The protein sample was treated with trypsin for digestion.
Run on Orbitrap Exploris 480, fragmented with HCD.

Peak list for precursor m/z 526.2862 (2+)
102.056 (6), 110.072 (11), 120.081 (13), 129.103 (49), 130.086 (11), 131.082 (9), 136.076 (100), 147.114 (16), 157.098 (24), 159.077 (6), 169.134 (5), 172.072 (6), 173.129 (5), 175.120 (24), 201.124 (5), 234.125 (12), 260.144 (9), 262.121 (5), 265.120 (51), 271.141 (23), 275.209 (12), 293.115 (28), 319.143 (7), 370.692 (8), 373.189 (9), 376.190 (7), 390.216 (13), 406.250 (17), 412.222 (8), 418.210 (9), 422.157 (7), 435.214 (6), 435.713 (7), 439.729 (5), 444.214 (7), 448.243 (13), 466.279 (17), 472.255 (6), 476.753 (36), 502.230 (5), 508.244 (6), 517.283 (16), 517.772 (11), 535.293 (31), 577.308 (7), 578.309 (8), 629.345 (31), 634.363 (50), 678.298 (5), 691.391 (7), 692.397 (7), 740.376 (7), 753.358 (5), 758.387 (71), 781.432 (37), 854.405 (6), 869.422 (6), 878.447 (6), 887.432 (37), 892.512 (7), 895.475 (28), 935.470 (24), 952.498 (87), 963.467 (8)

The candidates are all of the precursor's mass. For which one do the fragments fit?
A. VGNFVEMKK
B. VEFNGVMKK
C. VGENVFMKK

A

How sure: 99%
Annotation:
952.498	y8
634.363	y5
129.103	a2
781.432	y6
476.753	y8^2
535.293	y4
895.475	y7
157.098	b2
935.470	y8-17
271.141	b3
406.250	y3
517.283	b5
147.114	y1
390.216	a4
120.081	immonium F
448.243	y7^2
275.209	y2
234.125	int. NF-28
130.086	y1-17
517.772	p-17^2
260.144	int. MK
418.210	b4
319.143	int. GNF
376.190	int. FVE
172.072	int. GN
102.056	immonium E
878.447	y7-17
439.729	y7-17^2
262.121	int. NF